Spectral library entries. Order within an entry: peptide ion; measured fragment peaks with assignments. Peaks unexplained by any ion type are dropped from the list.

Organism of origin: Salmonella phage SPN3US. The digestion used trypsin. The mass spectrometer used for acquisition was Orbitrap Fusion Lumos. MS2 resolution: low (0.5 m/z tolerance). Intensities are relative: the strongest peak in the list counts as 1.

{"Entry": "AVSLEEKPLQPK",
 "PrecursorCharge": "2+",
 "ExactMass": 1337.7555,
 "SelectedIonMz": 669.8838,
 "mz": [143.17, 147.09, 171.10, 226.18, 240.15, 244.18, 258.18, 353.18, 372.24, 467.36, 500.27, 541.36, 582.39, 584.89, 634.31, 661.11, 710.42, 836.49, 839.45, 968.56, 1081.59, 1095.51, 1168.60],
 "rel": [0.749, 0.238, 0.512, 0.253, 0.319, 1.000, 0.429, 0.117, 0.117, 0.123, 0.094, 0.146, 0.652, 0.523, 0.081, 0.080, 0.245, 0.174, 0.278, 0.360, 0.090, 0.093, 0.244],
 "annotation": ["a(2)", "y(1)", "b(2)", "y(2)-H2O", "b(3)-H2O", "y(2)", "b(3)", "b(4)-H2O", "y(3)", "y(4)-H2O", "b(5)", "y(9)^2", "y(5)", "y(10)^2", "y(11)^2", "precursor-H2O^2", "y(6)", "b(8)-H2O", "y(7)", "y(8)", "y(9)", "b(10)", "y(10)"]}
Confidence: 0.99